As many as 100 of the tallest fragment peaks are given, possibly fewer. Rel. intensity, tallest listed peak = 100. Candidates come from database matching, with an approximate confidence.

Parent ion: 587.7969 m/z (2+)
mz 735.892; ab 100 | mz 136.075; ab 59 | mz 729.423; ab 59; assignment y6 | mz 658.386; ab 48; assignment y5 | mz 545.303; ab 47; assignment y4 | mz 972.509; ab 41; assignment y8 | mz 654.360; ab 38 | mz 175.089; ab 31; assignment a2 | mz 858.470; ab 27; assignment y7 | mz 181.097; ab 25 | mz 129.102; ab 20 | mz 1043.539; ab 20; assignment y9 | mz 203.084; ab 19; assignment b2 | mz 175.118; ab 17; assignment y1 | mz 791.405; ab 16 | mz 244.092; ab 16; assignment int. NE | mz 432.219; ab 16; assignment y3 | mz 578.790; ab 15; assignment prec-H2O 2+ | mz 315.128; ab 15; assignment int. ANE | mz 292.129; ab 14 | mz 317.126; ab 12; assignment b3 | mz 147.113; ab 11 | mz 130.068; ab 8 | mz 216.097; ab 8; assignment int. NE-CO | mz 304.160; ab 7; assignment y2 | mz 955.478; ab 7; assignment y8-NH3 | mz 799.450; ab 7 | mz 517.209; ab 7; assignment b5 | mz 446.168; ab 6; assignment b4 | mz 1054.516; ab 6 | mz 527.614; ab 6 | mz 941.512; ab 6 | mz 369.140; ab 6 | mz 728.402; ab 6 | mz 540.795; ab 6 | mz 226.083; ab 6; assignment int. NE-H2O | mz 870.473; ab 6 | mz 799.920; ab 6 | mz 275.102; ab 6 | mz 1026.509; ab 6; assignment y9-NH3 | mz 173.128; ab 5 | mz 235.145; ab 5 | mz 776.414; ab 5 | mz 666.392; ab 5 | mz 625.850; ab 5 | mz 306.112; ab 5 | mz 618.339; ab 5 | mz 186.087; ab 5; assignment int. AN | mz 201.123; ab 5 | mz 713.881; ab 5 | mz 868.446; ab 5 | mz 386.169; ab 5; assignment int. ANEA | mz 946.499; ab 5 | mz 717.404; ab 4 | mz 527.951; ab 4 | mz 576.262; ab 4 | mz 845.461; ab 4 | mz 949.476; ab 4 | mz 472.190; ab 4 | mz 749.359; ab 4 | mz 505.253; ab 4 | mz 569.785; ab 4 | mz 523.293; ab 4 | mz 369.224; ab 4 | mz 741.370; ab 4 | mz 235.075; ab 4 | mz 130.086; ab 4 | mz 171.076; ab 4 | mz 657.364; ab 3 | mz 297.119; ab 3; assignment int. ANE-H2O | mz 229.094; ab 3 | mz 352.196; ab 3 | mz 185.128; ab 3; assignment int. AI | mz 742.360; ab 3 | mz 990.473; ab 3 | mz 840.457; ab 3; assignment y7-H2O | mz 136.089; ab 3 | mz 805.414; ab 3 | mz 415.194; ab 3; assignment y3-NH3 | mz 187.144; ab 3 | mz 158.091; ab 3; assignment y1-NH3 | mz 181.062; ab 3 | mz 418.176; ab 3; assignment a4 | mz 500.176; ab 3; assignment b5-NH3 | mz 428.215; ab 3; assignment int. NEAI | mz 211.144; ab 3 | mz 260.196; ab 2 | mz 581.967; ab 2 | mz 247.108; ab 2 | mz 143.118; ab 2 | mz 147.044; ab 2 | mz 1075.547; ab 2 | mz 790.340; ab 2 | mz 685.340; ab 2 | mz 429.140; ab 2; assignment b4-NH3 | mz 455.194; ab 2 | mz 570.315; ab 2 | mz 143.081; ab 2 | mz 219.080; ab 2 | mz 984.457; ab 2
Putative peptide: MANEAILQER (prob. 99%)
Share of listed intensity explained: 47%; From protein: Nuclear receptor coactivator 5 (Ncoa5, G3H8U6); Protein positions: 309-318; Protein's organism: Cricetulus griseus; Measured neutral mass: 1173.579 Da; Residues the ladder does not order: none

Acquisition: The sample was obtained from Cricetulus griseus. The sample: strain: CHO-K1 (monoclonal antibody producing); material: cells; medium: SFM-II; treatment: temperature shift to 31 °C. Protein digestion was performed with trypsin. Instrument used: Orbitrap Eclipse. Fragmentation used: HCD.